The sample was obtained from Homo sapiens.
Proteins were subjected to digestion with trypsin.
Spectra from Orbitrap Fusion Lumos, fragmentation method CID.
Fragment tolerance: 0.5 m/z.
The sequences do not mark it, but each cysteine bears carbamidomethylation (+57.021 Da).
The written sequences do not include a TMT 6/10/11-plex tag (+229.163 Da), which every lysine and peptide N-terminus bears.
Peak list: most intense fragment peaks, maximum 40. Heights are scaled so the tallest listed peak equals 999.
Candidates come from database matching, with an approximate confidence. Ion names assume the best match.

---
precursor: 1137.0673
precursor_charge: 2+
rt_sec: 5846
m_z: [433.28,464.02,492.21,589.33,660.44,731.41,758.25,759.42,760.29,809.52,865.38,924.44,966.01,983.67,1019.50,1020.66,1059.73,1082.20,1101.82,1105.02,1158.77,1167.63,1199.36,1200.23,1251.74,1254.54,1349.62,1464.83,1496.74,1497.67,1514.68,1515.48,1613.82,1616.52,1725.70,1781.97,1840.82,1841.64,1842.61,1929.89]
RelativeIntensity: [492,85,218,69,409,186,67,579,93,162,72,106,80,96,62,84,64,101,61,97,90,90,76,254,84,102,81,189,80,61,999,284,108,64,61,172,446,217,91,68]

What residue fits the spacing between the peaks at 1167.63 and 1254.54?
Gap: 86.91 | Match: serine (S) | Residue mass: 87.03

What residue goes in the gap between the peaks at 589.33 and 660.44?
Gap 71.11: alanine (A), residue mass 71.04.

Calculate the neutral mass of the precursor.
Subtract 1.00728 from the m/z and multiply the result by 2: 2272.120 Da.

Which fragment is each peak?
433.28  y2 +GK
809.52  y5 +FND
924.44  y6 +D
1167.63  y8 +GW
1254.54  y9 +S
1514.68  y11 +PY
758.25  y11++
1613.82  y12 +V
1781.97  y14 +PA
492.21  b2 +DF
589.33  b3 +P
660.44  b4 +A
759.42  b5 +V
1019.50  b7 +PY
1349.62  b10 +SGW
1464.83  b11 +D
1725.70  b13 +FN
1840.82  b14 +D
1496.74  y11-H2O
731.41  a5
760.29  b5 isotope
1515.48  y11 isotope
1841.64  b14 isotope

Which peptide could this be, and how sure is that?
DFPAVPYSGWDFNDGK (99%)

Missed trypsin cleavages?
Count: 0.